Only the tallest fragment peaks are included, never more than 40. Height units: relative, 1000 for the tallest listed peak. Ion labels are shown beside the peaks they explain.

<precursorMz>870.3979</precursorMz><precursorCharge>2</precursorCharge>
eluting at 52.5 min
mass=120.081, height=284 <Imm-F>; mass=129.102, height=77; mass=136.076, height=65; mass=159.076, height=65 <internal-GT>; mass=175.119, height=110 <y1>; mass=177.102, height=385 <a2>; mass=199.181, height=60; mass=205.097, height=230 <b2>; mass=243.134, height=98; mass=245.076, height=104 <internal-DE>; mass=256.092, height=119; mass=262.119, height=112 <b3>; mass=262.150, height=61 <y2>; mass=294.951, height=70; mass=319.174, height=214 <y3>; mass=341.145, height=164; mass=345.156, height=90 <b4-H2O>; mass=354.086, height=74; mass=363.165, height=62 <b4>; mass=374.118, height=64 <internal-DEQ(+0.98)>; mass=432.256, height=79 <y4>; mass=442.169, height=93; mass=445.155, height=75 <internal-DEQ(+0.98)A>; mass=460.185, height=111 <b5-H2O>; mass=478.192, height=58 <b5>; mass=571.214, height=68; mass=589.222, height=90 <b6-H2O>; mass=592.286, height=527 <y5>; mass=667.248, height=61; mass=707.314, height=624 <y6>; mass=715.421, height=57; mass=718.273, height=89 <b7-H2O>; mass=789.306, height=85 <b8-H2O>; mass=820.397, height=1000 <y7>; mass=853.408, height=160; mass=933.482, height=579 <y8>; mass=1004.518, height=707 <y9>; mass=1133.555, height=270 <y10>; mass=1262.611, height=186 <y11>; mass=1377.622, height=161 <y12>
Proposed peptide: GFGTDEQ(+0.98)AIIDC(+57.02)LGSR (confidence 0.99)
Modified residues: deamidation on Q7 and carbamidomethylation on C12 | Chemical formula: C72H114N20O28S | Calculated mass: 1738.7832 Da | Mass error: -1.1 ppm | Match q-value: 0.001 | Neutral mass: 1738.781 Da | Order not fixed by the main ion series: G1-F2

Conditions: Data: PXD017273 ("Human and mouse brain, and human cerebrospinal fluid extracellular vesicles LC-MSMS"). Species listed for the study: Homo sapiens and Mus musculus. The sample: material: cerebrospinal fluid extracellular vesicles; extract: phosphatidylserine affinity capture (MagCapture), in-gel digestion. The peptides come from proteins digested with trypsin. Acquisition details: instrument Q Exactive HF, fragmentation HCD.